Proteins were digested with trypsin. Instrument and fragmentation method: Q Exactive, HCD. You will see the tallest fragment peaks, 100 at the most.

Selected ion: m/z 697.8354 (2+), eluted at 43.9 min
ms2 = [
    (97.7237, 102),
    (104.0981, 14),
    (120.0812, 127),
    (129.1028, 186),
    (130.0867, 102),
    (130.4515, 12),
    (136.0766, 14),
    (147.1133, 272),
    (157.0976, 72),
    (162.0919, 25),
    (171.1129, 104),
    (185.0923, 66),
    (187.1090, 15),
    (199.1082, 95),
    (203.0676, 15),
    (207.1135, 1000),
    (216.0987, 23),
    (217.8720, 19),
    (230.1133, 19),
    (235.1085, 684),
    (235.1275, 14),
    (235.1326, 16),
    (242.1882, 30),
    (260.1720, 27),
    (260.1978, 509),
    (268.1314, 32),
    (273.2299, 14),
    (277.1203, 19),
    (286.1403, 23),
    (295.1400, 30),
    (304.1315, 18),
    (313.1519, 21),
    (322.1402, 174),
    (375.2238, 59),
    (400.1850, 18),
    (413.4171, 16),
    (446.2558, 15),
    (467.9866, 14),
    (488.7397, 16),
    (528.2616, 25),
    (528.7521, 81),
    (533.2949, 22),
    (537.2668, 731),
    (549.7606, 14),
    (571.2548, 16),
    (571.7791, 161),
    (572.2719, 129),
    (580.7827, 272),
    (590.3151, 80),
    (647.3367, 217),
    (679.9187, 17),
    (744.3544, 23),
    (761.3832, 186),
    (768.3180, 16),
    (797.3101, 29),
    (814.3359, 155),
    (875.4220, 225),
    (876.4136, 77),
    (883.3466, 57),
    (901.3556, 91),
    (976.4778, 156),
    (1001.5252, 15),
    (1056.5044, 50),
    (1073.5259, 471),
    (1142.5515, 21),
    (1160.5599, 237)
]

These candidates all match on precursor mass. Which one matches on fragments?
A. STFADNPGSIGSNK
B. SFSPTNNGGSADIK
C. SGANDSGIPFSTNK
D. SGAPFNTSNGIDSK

B
Matched b and y ion counts: 1 for A, 16 for B, 2 for C and 3 for D.

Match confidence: 99%
Peaks accounted for:
ion	m/z
y1	147.1133
y2	260.1978
y3	375.2238
y5	533.2949
y6	590.3151
y7	647.3367
y8	761.3832
y9	875.4220
y10	976.4778
y10^2	488.7397
y11	1073.5259
y11^2	537.2668
y12	1160.5599
y12^2	580.7827
b2	235.1085
b3	322.1402
y1-H2O	129.1028
y1-NH3	130.0867
y2-H2O	242.1882
y8-NH3	744.3544
y11-NH3	1056.5044
y11-H2O^2	528.2616
y11-NH3^2	528.7521
y12-H2O	1142.5515
y12-H2O^2	571.7791
y12-NH3^2	572.2719
b3-H2O	304.1315
a2	207.1135
internal SP-CO	157.0976
internal PT-CO	171.1129
internal SP	185.0923
internal PT	199.1082
internal TN	216.0987
internal SPT-H2O	268.1314
internal SPT	286.1403
internal PTN-H2O	295.1400
internal PTN	313.1519
internal SPTN	400.1850
immonium F	120.0812